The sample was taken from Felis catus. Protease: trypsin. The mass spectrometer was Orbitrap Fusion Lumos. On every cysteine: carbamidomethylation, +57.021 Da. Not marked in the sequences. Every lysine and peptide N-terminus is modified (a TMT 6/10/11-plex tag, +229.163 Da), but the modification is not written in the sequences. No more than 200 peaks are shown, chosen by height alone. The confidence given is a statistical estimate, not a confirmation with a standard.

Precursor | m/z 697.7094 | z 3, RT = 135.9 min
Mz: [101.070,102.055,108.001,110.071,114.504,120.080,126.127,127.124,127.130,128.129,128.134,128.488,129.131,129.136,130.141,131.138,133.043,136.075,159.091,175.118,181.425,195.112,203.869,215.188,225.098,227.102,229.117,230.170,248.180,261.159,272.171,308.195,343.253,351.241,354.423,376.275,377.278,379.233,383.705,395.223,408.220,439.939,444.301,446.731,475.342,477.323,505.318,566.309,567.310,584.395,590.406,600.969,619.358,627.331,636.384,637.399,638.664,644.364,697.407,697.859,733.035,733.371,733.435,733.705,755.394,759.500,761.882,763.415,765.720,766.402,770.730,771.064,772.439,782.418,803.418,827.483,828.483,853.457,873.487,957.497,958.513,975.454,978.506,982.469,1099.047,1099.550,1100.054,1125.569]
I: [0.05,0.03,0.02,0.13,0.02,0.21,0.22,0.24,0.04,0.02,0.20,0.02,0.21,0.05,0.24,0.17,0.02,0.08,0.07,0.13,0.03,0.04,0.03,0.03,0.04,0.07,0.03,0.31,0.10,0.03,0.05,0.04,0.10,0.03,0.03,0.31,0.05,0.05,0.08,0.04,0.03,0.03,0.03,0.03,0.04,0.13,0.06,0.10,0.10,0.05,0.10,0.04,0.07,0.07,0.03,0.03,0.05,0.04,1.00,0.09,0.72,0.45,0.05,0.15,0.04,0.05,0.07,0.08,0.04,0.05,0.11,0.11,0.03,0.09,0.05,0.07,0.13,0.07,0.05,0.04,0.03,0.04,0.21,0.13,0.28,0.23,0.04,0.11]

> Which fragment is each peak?
101.070 immonium Q, 102.055 immonium E, 120.080 immonium F, 126.127 tag reporter, 127.124 tag reporter, 127.130 tag reporter, 128.129 tag reporter, 128.134 tag reporter, 129.131 tag reporter, 129.136 tag reporter, 130.141 tag reporter, 131.138 tag reporter, 136.075 immonium Y, 230.170 tag ion, 343.253 b1, 376.275 y1, 377.278 y1 13C, 505.318 y2, 619.358 y3, 763.415 b5, 782.418 y4, 853.457 y5, 978.506 b7, 1125.569 b8

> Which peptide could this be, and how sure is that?
1) IFGTDSQFIAYNEK | near certain

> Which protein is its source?
Fatty acid hydroxylase domain-containing protein (MSMO1, A0ABI7X314), residues 271 to 284.

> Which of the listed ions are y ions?
y1, y2, y3, y4 and y5.

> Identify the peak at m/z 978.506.
The m/z 978.506 peak is b7, meaning the first 7 residues (IFGTDSQ), charge 1+.

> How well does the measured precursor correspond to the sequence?
The theoretical m/z is 697.7103, which gives an error of -1.3 ppm.